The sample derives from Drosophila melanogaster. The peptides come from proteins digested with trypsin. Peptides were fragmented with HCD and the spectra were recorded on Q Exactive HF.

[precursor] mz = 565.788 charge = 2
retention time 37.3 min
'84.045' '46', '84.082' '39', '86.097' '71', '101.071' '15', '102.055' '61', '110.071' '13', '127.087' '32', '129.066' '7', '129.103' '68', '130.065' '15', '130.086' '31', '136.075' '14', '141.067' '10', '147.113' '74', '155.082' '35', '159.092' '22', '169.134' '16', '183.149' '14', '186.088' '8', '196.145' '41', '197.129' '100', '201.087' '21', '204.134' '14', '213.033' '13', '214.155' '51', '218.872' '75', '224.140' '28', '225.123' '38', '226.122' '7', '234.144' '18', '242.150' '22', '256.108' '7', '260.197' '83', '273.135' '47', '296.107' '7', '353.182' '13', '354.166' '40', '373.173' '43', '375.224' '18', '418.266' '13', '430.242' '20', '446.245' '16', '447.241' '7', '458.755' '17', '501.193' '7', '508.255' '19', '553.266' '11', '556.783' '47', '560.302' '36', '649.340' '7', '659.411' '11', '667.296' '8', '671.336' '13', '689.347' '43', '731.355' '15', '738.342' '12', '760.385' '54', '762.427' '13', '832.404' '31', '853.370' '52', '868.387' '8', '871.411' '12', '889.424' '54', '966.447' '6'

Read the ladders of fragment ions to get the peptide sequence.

The 2+ precursor ion, m/z 565.788, has neutral mass 1129.561 Da.

With water plus a proton (19.018) as the starting point, the y ladder from the C-terminus reads:
y1 147.113: +128.095 = K
y2 260.197: +113.084 = L/I
y3 375.224: +115.027 = D
y5 560.302: +185.078 = possibly A + N, or G + Q
y6 689.347: +129.045 = E
y7 760.385: +71.038 = A
y8 889.424: +129.039 = E
Whole peptide (MH+) minus the last y ion: 241.14 = possibly L/I + Q

Putting the steps together: [gap 241.14]EAE[gap 185.078]DLK. This is not a full sequence. Leu and Ile weigh the same, so both are written L.

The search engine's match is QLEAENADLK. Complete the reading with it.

- QL: calculated 241.143, observed 241.14
- NA: calculated 185.080, observed 185.078
Calculated mass 1129.562 Da; observed 1129.561 Da.

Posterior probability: 99%
Peak identities:
84.045 → imm(E-H2O)
84.082 → imm(K-NH3)
86.097 → imm(L/I)
101.071 → a1
102.055 → imm(E)
129.103 → y1-H2O
130.086 → y1-NH3
147.113 → y1
186.088 → int NA
201.087 → int EA
214.155 → a2
224.140 → b2-H2O
225.123 → b2-NH3
242.150 → b2
260.197 → y2
353.182 → b3-H2O
354.166 → b3-NH3
375.224 → y3
553.266 → b5-H2O
556.783 → parent-H2O++
560.302 → y5
671.336 → y6-H2O
689.347 → y6
738.342 → b7-H2O
760.385 → y7
853.370 → b8-H2O
871.411 → y8-H2O
889.424 → y8
966.447 → b9-H2O